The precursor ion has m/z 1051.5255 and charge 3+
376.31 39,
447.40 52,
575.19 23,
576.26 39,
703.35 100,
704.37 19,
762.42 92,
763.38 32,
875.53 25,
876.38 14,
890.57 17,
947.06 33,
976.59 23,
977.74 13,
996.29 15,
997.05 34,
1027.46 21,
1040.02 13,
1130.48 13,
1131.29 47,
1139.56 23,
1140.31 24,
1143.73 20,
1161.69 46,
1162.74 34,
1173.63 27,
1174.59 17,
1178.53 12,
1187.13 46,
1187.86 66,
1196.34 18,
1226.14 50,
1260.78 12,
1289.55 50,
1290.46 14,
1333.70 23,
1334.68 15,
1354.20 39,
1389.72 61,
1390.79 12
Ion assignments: {"y1": 376.31, "y2": 447.40, "y3": 576.26, "y4": 762.42, "y5": 875.53, "y6": 976.59, "y8": 1161.69, "y9": 1260.78, "b3": 575.19, "b4": 703.35, "b9": 1173.63, "b10": 1333.70, "b14^2": 890.57, "b15^2": 947.06, "b16^2": 996.29, "b19^2": 1139.56, "b20^2": 1196.34, "y8-H2O": 1143.73, "b8-H2O": 1027.46, "b19-H2O^2": 1130.48, "b20-H2O^2": 1187.13, "y21^2 or b21^2": 1289.55, "b4 13C": 704.37, "y4 13C": 763.38, "y5 13C": 876.38, "y6 13C": 977.74, "y8 13C": 1162.74, "b9 13C": 1174.59, "b10 13C": 1334.68}
Assignment: (+229.16)-DTEQPSSAQC(+57.02)GPYELVGQTLWEAK(+229.16) (0.99)
PTMs: a TMT 6/10/11-plex tag on the N-terminus, carbamidomethylation on C10 and a TMT 6/10/11-plex tag on K24; Molecular formula: C132[13C]8H216N32[15N]2O46S; Calculated mass: 3151.5538 Da; Share of listed intensity explained: 71%; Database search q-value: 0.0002; Taxon: Paratrimastix pyriformis

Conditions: Organism(s): Paratrimastix pyriformis. Sample conditions: material: cells; tmt channels: differential centrifugation subcellular fractions (LOPIT). Proteolytic enzyme: trypsin. Fragmentation was carried out by CID, with Orbitrap Fusion as the instrument. Low-resolution MS/MS; allow 0.5 m/z on fragment masses.